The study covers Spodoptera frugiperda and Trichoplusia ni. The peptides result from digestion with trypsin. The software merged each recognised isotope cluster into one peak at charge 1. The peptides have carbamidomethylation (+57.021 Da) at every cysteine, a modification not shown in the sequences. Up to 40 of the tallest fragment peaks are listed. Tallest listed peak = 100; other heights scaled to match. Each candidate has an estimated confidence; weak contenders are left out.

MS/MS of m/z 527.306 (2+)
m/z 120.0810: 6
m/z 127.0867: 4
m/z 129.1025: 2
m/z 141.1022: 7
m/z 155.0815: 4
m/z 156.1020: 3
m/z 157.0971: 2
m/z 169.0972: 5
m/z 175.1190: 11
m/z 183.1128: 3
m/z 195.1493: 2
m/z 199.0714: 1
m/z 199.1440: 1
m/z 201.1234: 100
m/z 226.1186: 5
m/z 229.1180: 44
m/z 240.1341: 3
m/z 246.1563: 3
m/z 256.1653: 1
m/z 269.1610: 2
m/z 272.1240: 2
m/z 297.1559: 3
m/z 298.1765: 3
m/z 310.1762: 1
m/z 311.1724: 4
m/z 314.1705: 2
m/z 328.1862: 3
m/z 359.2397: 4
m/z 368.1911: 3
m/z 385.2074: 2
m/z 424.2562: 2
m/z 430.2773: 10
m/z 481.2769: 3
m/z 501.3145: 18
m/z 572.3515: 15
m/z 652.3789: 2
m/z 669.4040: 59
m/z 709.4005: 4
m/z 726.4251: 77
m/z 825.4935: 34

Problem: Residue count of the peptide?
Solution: Its length is 11 residues.

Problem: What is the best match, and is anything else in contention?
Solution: DIVGPAAALAR [99%]

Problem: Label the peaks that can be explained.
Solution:
- int(GP-CO), 127.0867
- int(VG-CO), 129.1025
- int(PA-CO), 141.1022
- int(GP), 155.0815
- int(VG), 157.0971
- int(PA), 169.0972
- y1, 175.1190
- a2, 201.1234
- int(GPA), 226.1186
- b2, 229.1180
- int(PAA), 240.1341
- y2, 246.1563
- int(AAL), 256.1653
- int(GPAA), 297.1559
- b3-H2O, 310.1762
- int(PAAA), 311.1724
- b3, 328.1862
- y3, 359.2397
- b4, 385.2074
- int(PAAAL), 424.2562
- y4, 430.2773
- y5, 501.3145
- y6, 572.3515
- y7-NH3, 652.3789
- y7, 669.4040
- y8-NH3, 709.4005
- y8, 726.4251
- y9, 825.4935

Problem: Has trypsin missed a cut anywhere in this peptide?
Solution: None were missed.

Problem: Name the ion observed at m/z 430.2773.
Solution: m/z 430.2773, ion y4, the last 4 residues (ALAR), charge 1+.